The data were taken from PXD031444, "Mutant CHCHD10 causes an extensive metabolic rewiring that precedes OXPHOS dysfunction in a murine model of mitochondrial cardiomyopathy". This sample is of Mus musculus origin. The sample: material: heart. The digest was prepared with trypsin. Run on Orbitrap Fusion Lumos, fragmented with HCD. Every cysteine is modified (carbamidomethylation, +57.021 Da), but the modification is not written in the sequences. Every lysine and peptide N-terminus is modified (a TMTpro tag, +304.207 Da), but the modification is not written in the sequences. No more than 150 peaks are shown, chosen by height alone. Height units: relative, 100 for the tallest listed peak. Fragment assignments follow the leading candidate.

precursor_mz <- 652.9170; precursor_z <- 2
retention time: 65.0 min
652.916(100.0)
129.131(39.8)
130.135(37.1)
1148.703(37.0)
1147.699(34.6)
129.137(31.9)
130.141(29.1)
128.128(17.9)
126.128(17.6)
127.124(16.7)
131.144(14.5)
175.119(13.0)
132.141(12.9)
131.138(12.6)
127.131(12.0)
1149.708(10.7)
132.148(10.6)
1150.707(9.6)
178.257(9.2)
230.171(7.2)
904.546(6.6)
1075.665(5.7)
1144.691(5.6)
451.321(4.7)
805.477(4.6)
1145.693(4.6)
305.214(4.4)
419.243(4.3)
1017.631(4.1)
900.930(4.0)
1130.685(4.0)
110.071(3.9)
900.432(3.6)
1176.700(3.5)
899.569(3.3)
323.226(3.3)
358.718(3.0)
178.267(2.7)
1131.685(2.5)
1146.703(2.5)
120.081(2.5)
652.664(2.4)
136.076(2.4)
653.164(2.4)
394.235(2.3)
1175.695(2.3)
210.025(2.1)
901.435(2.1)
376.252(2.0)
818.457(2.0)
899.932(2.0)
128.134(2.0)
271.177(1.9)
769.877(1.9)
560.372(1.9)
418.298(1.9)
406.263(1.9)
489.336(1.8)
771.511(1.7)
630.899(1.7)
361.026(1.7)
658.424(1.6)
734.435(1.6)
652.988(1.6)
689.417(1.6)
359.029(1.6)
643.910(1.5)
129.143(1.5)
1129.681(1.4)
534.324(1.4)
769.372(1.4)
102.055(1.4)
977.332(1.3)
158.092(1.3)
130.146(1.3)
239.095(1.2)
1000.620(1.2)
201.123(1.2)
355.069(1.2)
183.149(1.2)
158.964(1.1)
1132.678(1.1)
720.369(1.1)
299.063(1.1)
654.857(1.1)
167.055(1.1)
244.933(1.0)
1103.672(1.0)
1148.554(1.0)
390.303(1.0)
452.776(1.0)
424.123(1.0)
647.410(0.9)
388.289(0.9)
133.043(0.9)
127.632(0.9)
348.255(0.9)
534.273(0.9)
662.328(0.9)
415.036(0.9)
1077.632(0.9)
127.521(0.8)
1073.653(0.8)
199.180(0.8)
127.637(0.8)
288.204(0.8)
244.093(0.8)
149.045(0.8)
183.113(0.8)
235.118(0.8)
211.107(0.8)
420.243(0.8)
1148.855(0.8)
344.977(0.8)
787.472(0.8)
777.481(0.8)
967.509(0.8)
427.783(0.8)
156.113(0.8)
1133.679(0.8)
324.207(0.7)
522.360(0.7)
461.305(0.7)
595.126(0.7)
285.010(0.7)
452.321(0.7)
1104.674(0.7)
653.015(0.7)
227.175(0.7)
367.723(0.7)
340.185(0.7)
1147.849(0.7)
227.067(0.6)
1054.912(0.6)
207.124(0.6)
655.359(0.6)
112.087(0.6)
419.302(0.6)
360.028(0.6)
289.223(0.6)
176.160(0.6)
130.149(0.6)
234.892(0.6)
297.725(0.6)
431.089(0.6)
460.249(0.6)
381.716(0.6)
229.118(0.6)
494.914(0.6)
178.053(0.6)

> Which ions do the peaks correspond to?
m/z 112.087: imm(R-NH3)
m/z 126.128: reporter
m/z 127.124: reporter
m/z 127.131: reporter
m/z 128.128: reporter
m/z 128.134: reporter
m/z 129.131: reporter
m/z 129.137: reporter
m/z 129.143: reporter
m/z 130.135: reporter
m/z 130.141: reporter
m/z 130.146: reporter
m/z 131.138: reporter
m/z 131.144: reporter
m/z 132.141: reporter
m/z 132.148: reporter
m/z 158.092: y1-NH3
m/z 175.119: y1
m/z 271.177: y2-NH3
m/z 288.204: y2
m/z 305.214: whole tag
m/z 406.263: b1
m/z 534.324: b2
m/z 643.910: parent-H2O²⁺
m/z 647.410: b3
m/z 652.916: parent²⁺
m/z 658.424: y6
m/z 734.435: b4
m/z 771.511: y7
m/z 777.481: a5
m/z 787.472: b5-H2O
m/z 805.477: b5
m/z 899.569: y8
m/z 904.546: b6
m/z 1017.631: b7

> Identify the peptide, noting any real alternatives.
TQLSAVLLR
Match confidence: 0.99

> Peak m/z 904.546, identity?
The identity of the m/z 904.546 peak is b6: the first 6 residues (TQLSAV), charge 1+.

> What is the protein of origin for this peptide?
Intercellular adhesion molecule 1 (Icam1, P13597), residues 143 to 151.